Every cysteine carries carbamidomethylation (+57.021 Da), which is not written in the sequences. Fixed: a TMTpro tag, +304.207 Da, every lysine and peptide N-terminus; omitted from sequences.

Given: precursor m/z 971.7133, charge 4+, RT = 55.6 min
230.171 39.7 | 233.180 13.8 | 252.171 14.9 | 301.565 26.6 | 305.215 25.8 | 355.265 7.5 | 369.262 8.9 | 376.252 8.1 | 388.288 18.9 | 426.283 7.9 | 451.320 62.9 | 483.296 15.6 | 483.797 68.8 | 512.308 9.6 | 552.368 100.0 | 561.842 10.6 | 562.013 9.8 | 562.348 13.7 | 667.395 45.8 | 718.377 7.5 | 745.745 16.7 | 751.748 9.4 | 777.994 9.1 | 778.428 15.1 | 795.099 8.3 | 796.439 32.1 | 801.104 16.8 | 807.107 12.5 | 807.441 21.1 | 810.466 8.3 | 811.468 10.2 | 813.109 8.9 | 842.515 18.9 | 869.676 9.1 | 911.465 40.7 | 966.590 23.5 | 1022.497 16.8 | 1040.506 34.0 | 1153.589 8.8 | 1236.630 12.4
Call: KNDGVKESS(+79.97)ES(+79.97)TNTT(+79.97)IEDEDTK, 0.15; else KNDGVKES(+79.97)S(+79.97)ESTNTT(+79.97)IEDEDTK, 0.10; else KNDGVKES(+79.97)SES(+79.97)TNTT(+79.97)IEDEDTK, 0.10; else KNDGVKESS(+79.97)EST(+79.97)NTT(+79.97)IEDEDTK, 0.10; else other, 0.55
The site of the modification is ambiguous.
Peak labels (best match):
  552.368 y2
  483.797 b3 2+
  451.320 y1
  667.395 y3
  911.465 y5
  1040.506 y6
  796.439 y4
  305.215 tag ion
  966.590 b3
  842.515 b7 2+
  1022.497 y6-H2O
  778.428 y4-H2O
  562.348 b7 3+ M+1
  1236.630 y8-H3PO4
  561.842 b5 2+
  562.013 b7 3+
  512.308 b4 2+
  777.994 b6 2+
  369.262 b1 2+
  1153.589 y7
  426.283 b2 2+

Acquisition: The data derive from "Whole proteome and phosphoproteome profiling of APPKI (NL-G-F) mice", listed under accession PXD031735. Species of origin: Mus musculus. The sample: material: brain. Proteins were proteolysed with trypsin. Spectra were recorded on Q Exactive HF using HCD fragmentation.